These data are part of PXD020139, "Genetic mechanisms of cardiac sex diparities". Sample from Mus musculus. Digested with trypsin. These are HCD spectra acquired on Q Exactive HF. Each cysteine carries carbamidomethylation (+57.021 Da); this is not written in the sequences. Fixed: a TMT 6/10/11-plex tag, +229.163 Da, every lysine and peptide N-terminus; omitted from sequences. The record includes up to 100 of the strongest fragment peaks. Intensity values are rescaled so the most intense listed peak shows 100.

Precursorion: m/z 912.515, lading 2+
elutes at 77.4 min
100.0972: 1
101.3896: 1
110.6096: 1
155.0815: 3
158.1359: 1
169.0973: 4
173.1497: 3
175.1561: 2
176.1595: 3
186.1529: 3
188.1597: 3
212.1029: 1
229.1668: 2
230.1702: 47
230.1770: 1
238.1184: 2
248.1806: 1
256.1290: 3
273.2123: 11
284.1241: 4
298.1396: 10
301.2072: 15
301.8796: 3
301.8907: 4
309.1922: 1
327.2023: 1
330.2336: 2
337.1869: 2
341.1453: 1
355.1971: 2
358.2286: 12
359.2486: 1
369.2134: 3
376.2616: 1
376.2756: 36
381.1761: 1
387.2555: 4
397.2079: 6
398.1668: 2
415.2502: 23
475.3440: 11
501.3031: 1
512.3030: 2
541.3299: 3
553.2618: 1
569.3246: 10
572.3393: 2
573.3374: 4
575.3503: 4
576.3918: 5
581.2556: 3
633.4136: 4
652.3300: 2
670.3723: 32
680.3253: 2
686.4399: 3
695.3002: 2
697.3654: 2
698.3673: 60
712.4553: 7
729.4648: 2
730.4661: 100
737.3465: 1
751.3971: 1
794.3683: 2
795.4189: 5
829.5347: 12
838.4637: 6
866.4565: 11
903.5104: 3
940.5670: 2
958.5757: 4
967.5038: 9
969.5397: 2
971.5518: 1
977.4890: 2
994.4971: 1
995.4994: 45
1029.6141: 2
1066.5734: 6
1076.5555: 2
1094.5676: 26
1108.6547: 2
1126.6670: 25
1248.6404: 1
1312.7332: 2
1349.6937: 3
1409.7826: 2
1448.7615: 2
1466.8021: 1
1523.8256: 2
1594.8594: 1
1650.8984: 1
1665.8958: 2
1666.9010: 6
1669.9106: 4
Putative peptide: AGGPGEPAEVPGTVK
Est. probability: 99%
Calculated monoisotopic mass: 1823.0195 Da | Share of listed intensity explained: 87% | Cleavages seen: 14 of 14 | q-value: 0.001 | Protein: Titin (Ttn, A2ASS6) | Organism: Mus musculus | Peptide ends: one end was not made by the enzyme | Order not shown by the fragments: none
Fragment assignments: {"int GP": 155.0815, "int PA": 169.0973, "int GGP": 212.1029, "cleaved tag": 230.1702, "int PGT-H2O": 238.1184, "int PGT": 256.1290, "a(1)": 273.2123, "int PGE": 284.1241, "int EPA": 298.1396, "b(1)": 301.2072, "a(2)": 330.2336, "int GPGE": 341.1453, "int VPGT": 355.1971, "b(2)": 358.2286, "y(1)-NH3": 359.2486, "y(1)": 376.2756, "int PGEP": 381.1761, "a(3)": 387.2555, "int PAEV": 397.2079, "b(3)": 415.2502, "y(2)": 475.3440, "b(4)": 512.3030, "a(5)": 541.3299, "b(5)": 569.3246, "y(3)": 576.3918, "int PGEPAE": 581.2556, "y(4)": 633.4136, "a(6)": 670.3723, "b(6)": 698.3673, "y(5)-H2O": 712.4553, "y(5)": 730.4661, "b(7)": 795.4189, "y(6)": 829.5347, "a(8)": 838.4637, "b(8)": 866.4565, "parent-H2O^2": 903.5104, "y(7)-H2O": 940.5670, "y(7)": 958.5757, "a(9)": 967.5038, "b(9)-H2O": 977.4890, "b(9)": 995.4994, "y(8)": 1029.6141, "a(10)": 1066.5734, "b(10)-H2O": 1076.5555, "b(10)": 1094.5676, "y(9)-H2O": 1108.6547, "y(9)": 1126.6670, "b(12)": 1248.6404, "y(11)": 1312.7332, "b(13)": 1349.6937, "y(12)": 1409.7826, "b(14)": 1448.7615, "y(13)": 1466.8021, "y(14)": 1523.8256}